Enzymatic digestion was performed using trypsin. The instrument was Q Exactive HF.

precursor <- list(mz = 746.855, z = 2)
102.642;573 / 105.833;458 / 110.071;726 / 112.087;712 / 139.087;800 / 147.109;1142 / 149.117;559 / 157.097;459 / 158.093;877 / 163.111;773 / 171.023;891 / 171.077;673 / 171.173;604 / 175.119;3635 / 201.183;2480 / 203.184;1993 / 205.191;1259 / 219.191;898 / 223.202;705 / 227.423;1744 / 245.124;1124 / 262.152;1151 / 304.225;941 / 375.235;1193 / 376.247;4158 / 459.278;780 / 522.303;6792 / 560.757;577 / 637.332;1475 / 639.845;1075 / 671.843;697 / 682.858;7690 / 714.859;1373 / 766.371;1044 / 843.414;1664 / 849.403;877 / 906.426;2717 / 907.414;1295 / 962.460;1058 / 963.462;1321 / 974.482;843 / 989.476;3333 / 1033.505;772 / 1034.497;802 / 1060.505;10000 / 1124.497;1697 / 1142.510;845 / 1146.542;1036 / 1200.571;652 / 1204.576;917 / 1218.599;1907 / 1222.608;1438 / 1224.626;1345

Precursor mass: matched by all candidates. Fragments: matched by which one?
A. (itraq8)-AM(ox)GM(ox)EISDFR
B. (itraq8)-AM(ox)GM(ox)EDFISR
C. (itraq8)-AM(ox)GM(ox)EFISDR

B, that is, (itraq8)-AM(ox)GM(ox)EDFISR.

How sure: 99%
What each peak is: immonium R-17 (112.087) | y1-17 (158.093) | y1 (175.119) | y2-17 (245.124) | y2 (262.152) | y3 (375.235) | b1 (376.247) | y4 (522.303) | y5 (637.332) | p-64(2+) (714.859) | y6 (766.371) | y8-64 (906.426) | b6-64 (907.414)